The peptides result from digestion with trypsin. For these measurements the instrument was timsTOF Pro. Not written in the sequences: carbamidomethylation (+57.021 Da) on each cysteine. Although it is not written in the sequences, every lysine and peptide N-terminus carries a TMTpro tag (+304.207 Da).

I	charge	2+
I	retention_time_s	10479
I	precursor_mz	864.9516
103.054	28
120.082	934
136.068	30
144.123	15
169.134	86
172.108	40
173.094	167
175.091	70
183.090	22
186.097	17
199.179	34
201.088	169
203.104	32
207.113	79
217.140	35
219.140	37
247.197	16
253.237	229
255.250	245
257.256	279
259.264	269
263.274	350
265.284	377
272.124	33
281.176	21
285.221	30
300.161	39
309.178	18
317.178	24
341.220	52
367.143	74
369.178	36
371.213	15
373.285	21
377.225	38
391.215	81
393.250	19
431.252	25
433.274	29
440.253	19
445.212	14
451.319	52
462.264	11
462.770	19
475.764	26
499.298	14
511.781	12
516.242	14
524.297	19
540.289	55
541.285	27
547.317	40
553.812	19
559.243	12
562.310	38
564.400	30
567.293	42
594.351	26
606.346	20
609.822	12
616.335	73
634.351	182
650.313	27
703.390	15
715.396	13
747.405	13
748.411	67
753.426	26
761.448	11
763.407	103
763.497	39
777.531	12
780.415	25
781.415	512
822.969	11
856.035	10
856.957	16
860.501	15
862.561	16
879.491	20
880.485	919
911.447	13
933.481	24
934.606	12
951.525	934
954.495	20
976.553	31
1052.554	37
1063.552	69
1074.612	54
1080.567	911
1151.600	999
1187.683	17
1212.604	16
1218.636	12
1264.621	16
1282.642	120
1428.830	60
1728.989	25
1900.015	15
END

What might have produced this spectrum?
QNSFVAEAMLLMA
Confidence in the match: secure
Next best: none close

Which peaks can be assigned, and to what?
120.082 (immonium F), 173.094 (AE-CO internal), 201.088 (AE internal), 272.124 (AEA internal), 433.274 (b1), 445.212 (EAML internal), 547.317 (b2), 616.335 (b3-H2O), 634.351 (b3), 753.426 (a4), 763.407 (b4-H2O), 781.415 (b4), 880.485 (b5), 951.525 (b6), 1063.552 (b7-NH3), 1080.567 (b7), 1151.600 (b8), 1264.621 (b9-H2O), 1282.642 (b9)

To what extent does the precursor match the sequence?
The calculated value is m/z 864.9528, and the resulting error is -1.4 ppm.

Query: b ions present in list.
b1, b2, b3, b4, b5, b6, b7, b8 and b9.